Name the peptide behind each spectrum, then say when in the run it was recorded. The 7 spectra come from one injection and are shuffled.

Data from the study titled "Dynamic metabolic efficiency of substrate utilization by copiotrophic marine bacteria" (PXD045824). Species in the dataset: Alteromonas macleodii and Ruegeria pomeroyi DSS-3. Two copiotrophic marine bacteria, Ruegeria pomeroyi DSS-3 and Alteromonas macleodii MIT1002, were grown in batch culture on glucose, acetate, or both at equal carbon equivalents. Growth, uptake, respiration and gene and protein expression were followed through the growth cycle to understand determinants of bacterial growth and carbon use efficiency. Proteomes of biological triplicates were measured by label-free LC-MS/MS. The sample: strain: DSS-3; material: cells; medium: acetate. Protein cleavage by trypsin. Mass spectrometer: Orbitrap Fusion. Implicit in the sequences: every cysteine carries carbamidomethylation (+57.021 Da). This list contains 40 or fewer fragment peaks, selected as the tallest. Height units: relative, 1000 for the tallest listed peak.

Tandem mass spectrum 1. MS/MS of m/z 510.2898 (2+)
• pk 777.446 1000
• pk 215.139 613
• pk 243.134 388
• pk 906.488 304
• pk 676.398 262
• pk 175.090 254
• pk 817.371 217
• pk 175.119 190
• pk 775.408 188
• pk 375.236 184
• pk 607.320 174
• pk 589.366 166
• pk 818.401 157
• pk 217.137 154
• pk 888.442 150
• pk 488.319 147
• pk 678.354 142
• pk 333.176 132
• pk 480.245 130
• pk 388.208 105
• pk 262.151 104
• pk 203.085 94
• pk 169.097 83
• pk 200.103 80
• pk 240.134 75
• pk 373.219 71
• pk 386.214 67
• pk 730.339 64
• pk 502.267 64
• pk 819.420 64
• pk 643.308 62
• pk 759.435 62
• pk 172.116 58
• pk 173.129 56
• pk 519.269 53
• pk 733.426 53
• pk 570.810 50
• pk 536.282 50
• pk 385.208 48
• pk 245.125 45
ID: IETSTIISR (99%)
Fragment matches: 777.45 (y(7)+); 215.14 (a(2)+); 243.13 (b(2)+); 906.49 (y(8)+); 676.40 (y(6)+); 175.12 (y(1)+); 375.24 (y(3)+); 589.37 (y(5)+); 488.32 (y(4)+); 262.15 (y(2)+); 759.44 (y(7)-H2O+); 245.13 (y(2)-NH3+)
Looks chimeric with: MASSYFGEK (2+, m/z 510.23): 203.09 (b(2)+); 333.18 (y(3)+); 480.25 (y(4)+); 643.31 (y(5)+); 730.34 (y(6)+); 817.37 (y(7)+)
RT: 57.7 min

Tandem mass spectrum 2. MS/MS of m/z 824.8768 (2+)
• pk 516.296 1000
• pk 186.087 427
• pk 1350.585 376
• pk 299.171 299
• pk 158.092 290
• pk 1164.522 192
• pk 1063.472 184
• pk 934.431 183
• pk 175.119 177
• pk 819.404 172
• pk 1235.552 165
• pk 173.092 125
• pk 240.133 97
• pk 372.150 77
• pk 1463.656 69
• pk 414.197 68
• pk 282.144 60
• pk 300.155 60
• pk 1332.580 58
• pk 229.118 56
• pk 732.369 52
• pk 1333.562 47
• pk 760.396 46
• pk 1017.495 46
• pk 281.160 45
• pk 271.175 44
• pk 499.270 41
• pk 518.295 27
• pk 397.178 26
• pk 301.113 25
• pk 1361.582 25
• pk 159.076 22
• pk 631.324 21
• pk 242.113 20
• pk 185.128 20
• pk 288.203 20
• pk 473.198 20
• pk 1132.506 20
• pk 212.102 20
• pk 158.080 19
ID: NAIDATEDSTDPMIR (99%)
Fragment matches: 516.30 (y(4)+); 186.09 (b(2)+); 1350.59 (y(12)+); 299.17 (b(3)+); 158.09 (a(2)+); 1164.52 (y(10)+); 1063.47 (y(9)+); 934.43 (y(8)+); 175.12 (y(1)+); 819.40 (y(7)+); 1235.55 (y(11)+); 173.09 (int. AT); 1463.66 (y(13)+); 414.20 (b(4)+); 282.14 (b(3)-NH3+); 300.16 (int. AID); 1332.58 (y(12)-H2O+); 229.12 (int. ID); 732.37 (y(6)+); 1333.56 (y(12)-NH3+); 281.16 (b(3)-H2O+); 271.18 (a(3)+); 499.27 (y(4)-NH3+); 631.32 (y(5)+); 185.13 (int. AI); 288.20 (y(2)+)
RT: 74.3 min

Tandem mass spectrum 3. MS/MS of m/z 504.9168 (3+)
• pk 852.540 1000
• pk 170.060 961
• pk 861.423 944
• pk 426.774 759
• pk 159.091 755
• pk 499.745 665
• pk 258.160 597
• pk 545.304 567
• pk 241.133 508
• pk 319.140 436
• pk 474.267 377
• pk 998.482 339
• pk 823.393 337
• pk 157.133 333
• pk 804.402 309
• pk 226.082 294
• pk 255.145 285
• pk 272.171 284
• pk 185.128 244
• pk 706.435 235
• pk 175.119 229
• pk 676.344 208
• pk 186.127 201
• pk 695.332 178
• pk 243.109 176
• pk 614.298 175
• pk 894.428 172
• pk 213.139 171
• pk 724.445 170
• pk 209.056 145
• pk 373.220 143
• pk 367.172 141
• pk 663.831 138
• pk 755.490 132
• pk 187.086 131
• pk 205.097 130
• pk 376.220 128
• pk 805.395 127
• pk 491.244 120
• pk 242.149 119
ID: WVTQHGGAMATTPR (99%)
Fragment matches: 861.42 (y(9)+); 159.09 (Imm-W); 499.75 (y(10)++); 258.16 (a(2)+); 545.30 (y(5)+); 474.27 (y(4)+); 998.48 (y(10)+); 804.40 (y(8)+); 255.15 (y(2)-NH3+); 272.17 (y(2)+); 175.12 (y(1)+); 676.34 (y(6)+); 614.30 (y(12)++); 373.22 (y(3)+); 367.17 (int. TQH); 663.83 (y(13)++)
Looks chimeric with: LAGAGFDASAK (2+, m/z 504.26): 185.13 (b(2)+); 242.15 (b(3)+); 376.22 (y(4)+); 491.24 (y(5)+); 695.33 (y(7)+); 823.39 (y(9)+); 894.43 (y(10)+)
RT: 51.1 min

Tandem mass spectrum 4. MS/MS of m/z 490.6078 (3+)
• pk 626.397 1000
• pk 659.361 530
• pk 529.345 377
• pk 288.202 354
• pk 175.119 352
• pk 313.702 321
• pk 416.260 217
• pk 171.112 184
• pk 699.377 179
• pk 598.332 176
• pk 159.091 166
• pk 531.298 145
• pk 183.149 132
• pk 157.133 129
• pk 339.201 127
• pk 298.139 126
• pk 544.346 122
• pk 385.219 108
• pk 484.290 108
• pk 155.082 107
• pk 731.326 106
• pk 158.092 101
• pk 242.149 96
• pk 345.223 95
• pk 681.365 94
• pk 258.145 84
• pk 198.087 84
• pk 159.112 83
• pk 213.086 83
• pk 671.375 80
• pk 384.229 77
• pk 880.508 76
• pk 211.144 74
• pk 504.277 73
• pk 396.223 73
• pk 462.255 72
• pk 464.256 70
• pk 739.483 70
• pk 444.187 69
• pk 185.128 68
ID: LGAPGYGDLPLQLR (99%)
Fragment matches: 626.40 (y(5)+); 529.35 (y(4)+); 288.20 (y(2)+); 175.12 (y(1)+); 313.70 (y(5)++); 416.26 (y(3)+); 171.11 (b(2)+); 183.15 (int. LP-CO); 339.20 (b(4)+); 155.08 (int. PG); 158.09 (y(1)-NH3+); 242.15 (b(3)+); 211.14 (int. LP); 396.22 (b(5)+); 739.48 (y(6)+)
Looks chimeric with: RDIVNTLGAWVAR (3+, m/z 490.94): 345.22 (y(3)+); 385.22 (b(3)+); 484.29 (b(4)+); 531.30 (y(4)+); 598.33 (b(5)+); 659.36 (y(6)+); 699.38 (b(6)+)
RT: 103.3 min

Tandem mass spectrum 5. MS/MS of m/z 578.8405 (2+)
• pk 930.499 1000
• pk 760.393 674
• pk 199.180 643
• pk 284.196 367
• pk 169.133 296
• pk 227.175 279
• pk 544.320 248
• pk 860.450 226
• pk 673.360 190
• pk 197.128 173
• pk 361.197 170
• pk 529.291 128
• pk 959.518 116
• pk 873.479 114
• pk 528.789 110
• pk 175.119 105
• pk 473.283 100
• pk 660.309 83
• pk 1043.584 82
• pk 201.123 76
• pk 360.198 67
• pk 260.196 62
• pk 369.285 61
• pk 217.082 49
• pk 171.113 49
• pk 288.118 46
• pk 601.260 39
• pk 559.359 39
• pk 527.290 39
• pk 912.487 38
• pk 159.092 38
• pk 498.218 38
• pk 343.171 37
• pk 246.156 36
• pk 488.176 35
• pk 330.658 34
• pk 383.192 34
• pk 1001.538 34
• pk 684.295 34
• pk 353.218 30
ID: LLGLSEALNAR (90%)
Fragment matches: 930.50 (y(9)+); 760.39 (y(7)+); 199.18 (a(2)+); 284.20 (b(3)+); 227.18 (b(2)+); 544.32 (y(5)+); 673.36 (y(6)+); 873.48 (y(8)+); 175.12 (y(1)+); 473.28 (y(4)+); 1043.58 (y(10)+); 201.12 (int. LS); 360.20 (y(3)+); 217.08 (int. SE); 171.11 (int. LG); 288.12 (int. SEA); 527.29 (y(5)-NH3+); 912.49 (y(9)-H2O+); 343.17 (y(3)-NH3+); 246.16 (y(2)+)
Looks chimeric with: VPVGEDWIIK (2+, m/z 578.32): 197.13 (b(2)+); 260.20 (y(2)+); 353.22 (b(4)+); 559.36 (y(4)+); 860.45 (y(7)+); 959.52 (y(8)+)
RT: 95.0 min

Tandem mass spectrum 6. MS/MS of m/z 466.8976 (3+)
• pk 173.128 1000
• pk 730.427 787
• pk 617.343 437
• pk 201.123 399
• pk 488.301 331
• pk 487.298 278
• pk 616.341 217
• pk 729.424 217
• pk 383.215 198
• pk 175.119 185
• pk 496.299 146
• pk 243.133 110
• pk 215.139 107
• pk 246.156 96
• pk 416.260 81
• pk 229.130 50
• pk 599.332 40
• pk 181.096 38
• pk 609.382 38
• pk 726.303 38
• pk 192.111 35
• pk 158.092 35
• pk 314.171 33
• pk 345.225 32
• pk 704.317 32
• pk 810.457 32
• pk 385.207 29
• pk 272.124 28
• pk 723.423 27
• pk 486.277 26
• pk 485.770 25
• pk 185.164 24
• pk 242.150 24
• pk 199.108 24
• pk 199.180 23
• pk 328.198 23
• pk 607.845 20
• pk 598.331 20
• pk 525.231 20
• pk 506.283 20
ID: M[Oxidation]PESGASNLLHAR (99%)
Fragment matches: 383.22 (y(3)+); 175.12 (y(1)+); 496.30 (y(4)+); 246.16 (y(2)+); 229.13 (y(2)-NH3+); 181.10 (b(2)-CH4SO+); 609.38 (y(5)+); 726.30 (b(8)-CH4SO+); 192.11 (y(3)++); 158.09 (y(1)-NH3+); 810.46 (y(7)+); 723.42 (y(6)+); 525.23 (b(6)-CH4SO+)
RT: 54.4 min

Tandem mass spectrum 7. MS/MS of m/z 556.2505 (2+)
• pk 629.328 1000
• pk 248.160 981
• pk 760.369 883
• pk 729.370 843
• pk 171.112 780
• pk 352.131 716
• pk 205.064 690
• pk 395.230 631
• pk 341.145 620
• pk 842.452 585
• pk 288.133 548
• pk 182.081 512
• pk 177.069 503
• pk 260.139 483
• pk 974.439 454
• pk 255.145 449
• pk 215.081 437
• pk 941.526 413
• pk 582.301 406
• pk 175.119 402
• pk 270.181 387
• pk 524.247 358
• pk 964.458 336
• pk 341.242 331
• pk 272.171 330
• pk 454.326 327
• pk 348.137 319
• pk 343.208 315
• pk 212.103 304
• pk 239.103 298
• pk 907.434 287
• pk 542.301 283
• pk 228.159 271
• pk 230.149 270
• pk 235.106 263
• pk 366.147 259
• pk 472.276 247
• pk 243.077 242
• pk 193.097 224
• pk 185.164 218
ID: M[Oxidation]GFMSFFTK (99%)
Fragment matches: 629.33 (y(5)+); 248.16 (y(2)+); 760.37 (y(6)+); 352.13 (b(3)+); 205.06 (b(2)+); 395.23 (y(3)+); 288.13 (b(3)-CH4SO+); 177.07 (a(2)+); 964.46 (y(8)+); 348.14 (int. FMS-H2O); 907.43 (y(7)+); 542.30 (y(4)+); 230.15 (y(2)-H2O+); 366.15 (int. FMS)
RT: 114.4 min